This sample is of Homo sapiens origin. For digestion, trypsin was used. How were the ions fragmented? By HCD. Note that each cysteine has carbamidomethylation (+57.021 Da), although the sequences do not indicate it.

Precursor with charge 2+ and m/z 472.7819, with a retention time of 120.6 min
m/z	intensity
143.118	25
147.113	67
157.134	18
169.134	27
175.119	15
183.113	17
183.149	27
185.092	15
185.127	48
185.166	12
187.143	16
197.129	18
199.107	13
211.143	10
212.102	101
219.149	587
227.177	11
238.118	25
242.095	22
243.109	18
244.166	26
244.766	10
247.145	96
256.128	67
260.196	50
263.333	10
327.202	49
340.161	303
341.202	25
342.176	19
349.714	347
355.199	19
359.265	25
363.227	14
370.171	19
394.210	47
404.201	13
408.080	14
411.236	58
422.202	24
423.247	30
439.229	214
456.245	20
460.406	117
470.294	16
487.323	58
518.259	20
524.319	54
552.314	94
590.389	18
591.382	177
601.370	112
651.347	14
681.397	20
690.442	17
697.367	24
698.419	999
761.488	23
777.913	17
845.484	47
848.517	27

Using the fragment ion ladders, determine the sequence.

The precursor, m/z 472.7819 with charge state 2+, has neutral mass 943.549 Da.

y fragments, read from the C-terminus, starting with one water and one proton (19.018):
y1 147.113: +128.095 = K
y2 260.196: +113.083 = L/I
y3 359.265: +99.069 = V
y4 487.323: +128.058 = Q
y5 601.370: +114.047 = N
y6 698.419: +97.049 = P
y7 845.484: +147.065 = F
From the final y ion to the full peptide (MH+): 99.07 = V

The peptide comes out as VFPNQVLK, calculated mass 943.549 Da. The steps do not tell L from I, so the letters chosen there are not shown by the ladders.

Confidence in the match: 99%
Peak annotations:
- 698.419: y6+
- 219.149: a2+
- 349.714: y6++
- 340.161: PNQ internal
- 439.229: PNQV internal
- 601.370: y5+
- 212.102: PN internal
- 247.145: b2+
- 552.314: PNQVL internal
- 147.113: y1+
- 487.323: y4+
- 260.196: y2+
- 845.484: y7+
- 423.247: y7++
- 244.166: y4++
- 341.202: y6-NH3++
- 359.265: y3+
- 681.397: y6-NH3+
- 342.176: NQV internal
- 243.109: NQ internal
- 470.294: y4-NH3+